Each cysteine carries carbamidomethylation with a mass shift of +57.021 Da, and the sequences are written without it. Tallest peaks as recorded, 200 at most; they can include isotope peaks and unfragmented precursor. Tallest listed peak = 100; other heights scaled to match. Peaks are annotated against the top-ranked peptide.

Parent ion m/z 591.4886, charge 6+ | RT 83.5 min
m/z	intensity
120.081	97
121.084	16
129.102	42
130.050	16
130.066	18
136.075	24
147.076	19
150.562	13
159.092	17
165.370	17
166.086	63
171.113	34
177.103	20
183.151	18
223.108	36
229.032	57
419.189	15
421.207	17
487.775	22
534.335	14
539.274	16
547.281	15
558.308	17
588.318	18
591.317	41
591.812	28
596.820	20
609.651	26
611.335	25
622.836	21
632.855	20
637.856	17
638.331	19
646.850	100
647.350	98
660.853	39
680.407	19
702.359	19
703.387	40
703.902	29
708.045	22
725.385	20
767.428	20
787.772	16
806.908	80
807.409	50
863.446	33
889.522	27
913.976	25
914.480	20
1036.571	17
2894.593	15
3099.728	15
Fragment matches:
419.189  y3
660.853  y11 2+
725.385  y12 2+
806.908  y13 2+
863.446  y14 2+
913.976  y15 2+
609.651  y15 3+
611.335  b11 2+
646.850  b12 2+
703.387  b13 2+
767.428  b14 2+
130.050  y1-H2O
637.856  b12-H2O 2+
638.331  b12-NH3 2+
120.081  F immonium
136.075  Y immonium
121.084  F immonium 13C
647.350  b12 2+ 13C
807.409  y13 2+ 13C
914.480  y15 2+ 13C
Call: KPVTGNLRPEEALQALTIYEGKFGRLKDDRE - high
PTMs: none
Elemental formula: C156H255N45O49
Monoisotopic mass: 3542.8845 Da
Precursor error: +1.0 ppm
Backbone bonds with an ion: 10 of 30
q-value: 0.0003
Source protein: Cytoplasmic dynein 1 heavy chain 1 (DYNC1H1, Q14204)
Taxon: Homo sapiens
Order not fixed by the main ion series: K1-E11, A15-L16, G21-D28, D29-E31

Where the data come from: Derived from Homo sapiens. Sample details: material: frontal cortex; clinical group: Alzheimer's disease. The enzyme used for digestion was Lys-N. Instrument and fragmentation method: Orbitrap Eclipse, HCD.